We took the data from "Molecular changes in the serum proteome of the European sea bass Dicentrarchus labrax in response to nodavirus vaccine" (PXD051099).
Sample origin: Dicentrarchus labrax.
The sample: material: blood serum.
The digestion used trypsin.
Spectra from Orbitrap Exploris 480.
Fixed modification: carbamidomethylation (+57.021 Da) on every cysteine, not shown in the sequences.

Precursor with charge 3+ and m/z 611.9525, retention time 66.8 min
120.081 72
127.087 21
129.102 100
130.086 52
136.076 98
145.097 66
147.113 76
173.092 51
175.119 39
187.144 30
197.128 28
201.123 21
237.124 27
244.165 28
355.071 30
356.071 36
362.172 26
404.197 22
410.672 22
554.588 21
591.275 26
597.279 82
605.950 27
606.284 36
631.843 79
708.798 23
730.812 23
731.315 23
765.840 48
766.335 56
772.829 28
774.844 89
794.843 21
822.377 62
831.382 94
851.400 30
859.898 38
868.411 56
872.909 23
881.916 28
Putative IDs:
  ATLSQRLEDMYNQVK plus a calcium ion in place of two protons (+37.947 Da), site not determined | probable, 90%
Species: Dicentrarchus labrax
Observed mass: 1832.836 Da
Marked peaks:
120.081 72 ?
127.087 21 ?
129.102 100 y1-H2O
130.086 52 y1-NH3
136.076 98 imm. Y
145.097 66 a2
147.113 76 y1
173.092 51 b2
175.119 39 ?
187.144 30 ?
197.128 28 ?
201.123 21 internal LS
237.124 27 ?
244.165 28 ?
355.071 30 ?
356.071 36 ?
362.172 26 ?
404.197 22 ?
410.672 22 ?
554.588 21 ?
591.275 26 ?
597.279 82 ?
605.950 27 parent-H2O^3
606.284 36 parent-NH3^3
631.843 79 ?
708.798 23 ?
730.812 23 b12^2
731.315 23 b12^2 13C
765.840 48 y12-H2O^2
766.335 56 y12-NH3^2
772.829 28 ?
774.844 89 y12^2
794.843 21 b13^2
822.377 62 y13-H2O^2
831.382 94 y13^2
851.400 30 ?
859.898 38 ?
868.411 56 ?
872.909 23 y14-H2O^2
881.916 28 y14^2